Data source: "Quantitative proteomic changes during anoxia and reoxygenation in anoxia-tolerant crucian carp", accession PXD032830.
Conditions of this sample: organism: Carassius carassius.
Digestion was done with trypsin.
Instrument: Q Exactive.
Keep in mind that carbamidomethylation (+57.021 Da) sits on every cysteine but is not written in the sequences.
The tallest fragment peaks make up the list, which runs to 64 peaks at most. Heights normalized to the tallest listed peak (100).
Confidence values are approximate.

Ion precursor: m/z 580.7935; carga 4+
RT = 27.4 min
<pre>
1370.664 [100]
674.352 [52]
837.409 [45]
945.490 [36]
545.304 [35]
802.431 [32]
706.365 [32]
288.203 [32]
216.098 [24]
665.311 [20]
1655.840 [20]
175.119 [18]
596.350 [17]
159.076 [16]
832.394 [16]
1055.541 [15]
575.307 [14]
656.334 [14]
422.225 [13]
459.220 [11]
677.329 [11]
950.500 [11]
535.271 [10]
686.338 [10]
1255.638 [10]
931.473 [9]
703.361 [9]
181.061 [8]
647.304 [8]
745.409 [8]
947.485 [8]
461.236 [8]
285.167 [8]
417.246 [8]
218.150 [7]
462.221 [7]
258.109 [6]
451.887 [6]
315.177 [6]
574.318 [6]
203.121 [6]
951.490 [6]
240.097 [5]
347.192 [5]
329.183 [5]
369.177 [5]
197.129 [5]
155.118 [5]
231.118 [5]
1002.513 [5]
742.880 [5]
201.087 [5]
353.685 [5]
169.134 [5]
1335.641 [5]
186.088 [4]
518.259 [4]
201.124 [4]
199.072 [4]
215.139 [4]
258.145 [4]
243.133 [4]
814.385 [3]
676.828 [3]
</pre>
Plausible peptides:
  QRHNEPSRLHDLYEQEIR 0.99
Modifications: none
Chemical formula: C98H154N34O32
Intensity explained: 55%
Stretches of unproven order: Q1-R2, N4-E5, P6-H10
Explained peaks: b11 = 1370.664 | y5 = 674.352 | y6 = 837.409 | y4 = 545.304 | internal PSRLHD = 706.365 | y2 = 288.203 | b5 = 665.311 | y13 = 1655.840 | y1 = 175.119 | y5-H2O = 656.334 | b3 = 422.225 | b11-NH3++ = 677.329 | y7 = 950.500 | b10 = 1255.638 | b5-H2O = 647.304 | b2 = 285.167 | y3 = 417.246 | internal EQ = 258.109 | internal EQ-H2O = 240.097 | b4-H2O = 518.259 | internal EI-CO = 215.139 | internal EI = 243.133 | b11-H2O++ = 676.828
Likely co-fragmented peptide: SQLEELNAEK, charge 2, m/z 580.79; its peaks: b2 = 216.098 | b3 = 329.183 | y3 = 347.192 | y4 = 461.236 | y5 = 574.318 | y6 = 703.361 | y8 = 945.490